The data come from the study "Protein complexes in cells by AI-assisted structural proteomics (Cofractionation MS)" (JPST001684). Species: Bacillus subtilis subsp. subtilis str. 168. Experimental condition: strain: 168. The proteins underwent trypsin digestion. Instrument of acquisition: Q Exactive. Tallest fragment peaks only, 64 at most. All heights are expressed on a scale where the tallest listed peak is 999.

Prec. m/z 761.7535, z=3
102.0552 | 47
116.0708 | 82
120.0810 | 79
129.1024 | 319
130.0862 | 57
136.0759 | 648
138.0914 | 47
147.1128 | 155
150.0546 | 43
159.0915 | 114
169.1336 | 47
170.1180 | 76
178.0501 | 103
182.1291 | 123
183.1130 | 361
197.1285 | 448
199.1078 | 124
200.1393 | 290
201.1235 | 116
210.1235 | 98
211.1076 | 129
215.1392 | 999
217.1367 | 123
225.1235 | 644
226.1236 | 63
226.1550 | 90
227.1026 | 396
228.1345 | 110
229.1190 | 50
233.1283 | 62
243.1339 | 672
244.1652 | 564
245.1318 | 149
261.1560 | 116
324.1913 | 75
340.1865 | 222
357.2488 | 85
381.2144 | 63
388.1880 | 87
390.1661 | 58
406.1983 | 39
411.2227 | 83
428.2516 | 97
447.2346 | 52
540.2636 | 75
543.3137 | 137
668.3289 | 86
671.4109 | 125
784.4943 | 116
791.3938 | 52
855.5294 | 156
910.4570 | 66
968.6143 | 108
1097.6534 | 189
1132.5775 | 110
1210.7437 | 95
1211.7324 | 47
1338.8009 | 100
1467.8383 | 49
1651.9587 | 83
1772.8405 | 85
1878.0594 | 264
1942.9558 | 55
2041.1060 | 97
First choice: E[Methyl]VYPELAEQLELAIKGELPK
How sure: highly likely, 85%
Modified residues: methylation on E1
Elemental formula: C105H171N23O33
Precursor mass error: -1.0 ppm
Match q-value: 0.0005
Measured neutral mass: 2282.239 Da
Residues whose order the peaks leave open: E1-V2, P4-E5, L6-A7, G16-E17
Marked peaks: imm E at 102.06; a1 at 116.07; y1-H2O at 129.10; y1-NH3 at 130.09; imm Y at 136.08; y1 at 147.11; internal-PE-CO at 199.11; a2 at 215.14; b2-H2O at 225.12; y2-H2O at 226.16; internal-PE at 227.10; b2 at 243.13; y2 at 244.17; internal-PEL at 340.19; y3 at 357.25; b3-H2O at 388.19; internal-YPE at 390.17; b3 at 406.20; internal-PELA at 411.22; internal-IKGE at 428.25; internal-PELAE at 540.26; y5 at 543.31; internal-PELAEQ at 668.33; y6 at 671.41; y7 at 784.49; y8 at 855.53; y9 at 968.61; y10 at 1097.65; y11 at 1210.74; y12 at 1338.80; y13 at 1467.84; y15 at 1651.96; y17 at 1878.06; y18 at 2041.11